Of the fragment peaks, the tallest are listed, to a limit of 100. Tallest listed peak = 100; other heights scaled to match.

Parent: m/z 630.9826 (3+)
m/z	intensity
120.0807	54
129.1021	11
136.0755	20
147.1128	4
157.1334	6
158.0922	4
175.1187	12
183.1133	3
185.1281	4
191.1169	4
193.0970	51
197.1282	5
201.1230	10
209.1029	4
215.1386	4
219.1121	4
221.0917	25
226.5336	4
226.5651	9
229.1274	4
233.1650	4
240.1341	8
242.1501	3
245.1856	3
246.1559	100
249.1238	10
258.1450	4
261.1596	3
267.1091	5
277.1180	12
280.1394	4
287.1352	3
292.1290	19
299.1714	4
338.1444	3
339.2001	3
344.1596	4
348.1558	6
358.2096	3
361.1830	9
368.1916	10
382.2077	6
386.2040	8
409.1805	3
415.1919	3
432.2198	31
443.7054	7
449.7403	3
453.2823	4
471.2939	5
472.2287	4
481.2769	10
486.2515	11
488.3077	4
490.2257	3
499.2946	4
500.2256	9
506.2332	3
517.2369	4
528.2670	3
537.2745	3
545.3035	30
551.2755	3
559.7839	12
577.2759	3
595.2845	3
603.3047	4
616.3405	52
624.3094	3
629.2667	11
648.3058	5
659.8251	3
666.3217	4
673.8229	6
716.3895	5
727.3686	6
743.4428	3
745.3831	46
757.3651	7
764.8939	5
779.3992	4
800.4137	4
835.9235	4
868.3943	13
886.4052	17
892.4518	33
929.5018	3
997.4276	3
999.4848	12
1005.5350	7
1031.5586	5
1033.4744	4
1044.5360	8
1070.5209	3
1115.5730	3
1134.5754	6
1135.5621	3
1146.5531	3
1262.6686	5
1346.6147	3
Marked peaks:
m/z 120.0807: Imm-F
m/z 136.0755: Imm-Y
m/z 157.1334: int. AI-CO
m/z 158.0922: y1-NH3
m/z 175.1187: y1
m/z 185.1281: int. AI
m/z 193.0970: a2
m/z 209.1029: int. AH
m/z 221.0917: b2
m/z 229.1274: y2-NH3
m/z 233.1650: int. IF-CO
m/z 240.1341: int. EK-H2O
m/z 246.1559: y2
m/z 249.1238: int. FE-CO
m/z 258.1450: int. EK
m/z 261.1596: int. IF
m/z 267.1091: int. HE
m/z 277.1180: int. FE
m/z 280.1394: int. AAH
m/z 292.1290: b3
m/z 338.1444: int. AHE
m/z 344.1596: y3-NH3
m/z 348.1558: int. FEA
m/z 361.1830: y3
m/z 409.1805: int. AAHE
m/z 415.1919: y4-NH3
m/z 432.2198: y4
m/z 443.7054: b8 2+
m/z 472.2287: a5
m/z 500.2256: b5
m/z 545.3035: y5
m/z 616.3405: y6
m/z 629.2667: b6
m/z 673.8229: b12 2+
m/z 727.3686: y7-H2O
m/z 745.3831: y7
m/z 757.3651: b7
m/z 764.8939: y13 2+
m/z 800.4137: y14 2+
m/z 835.9235: y15 2+
m/z 868.3943: b8-H2O
m/z 886.4052: b8
m/z 892.4518: y8
m/z 999.4848: b9
m/z 1005.5350: y9
m/z 1134.5754: y10
m/z 1146.5531: b10
m/z 1262.6686: y11
Match: GYAAHEKEIFEAIADAR, probability 99%
PTMs: none
Elemental formula: C84H127N23O27
Theoretical neutral mass: 1889.9272 Da
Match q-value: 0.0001
Taxon: Fervidobacterium pennivorans
Order not shown by the fragments: G1-Y2

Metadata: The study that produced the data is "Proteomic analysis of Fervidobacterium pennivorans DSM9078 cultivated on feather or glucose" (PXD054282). The sample was prepared from Fervidobacterium pennivorans DSM 9078. The sample: strain: DSM 9078; genome: CP003260. The digesting enzyme was trypsin. Spectra from Orbitrap Exploris 480.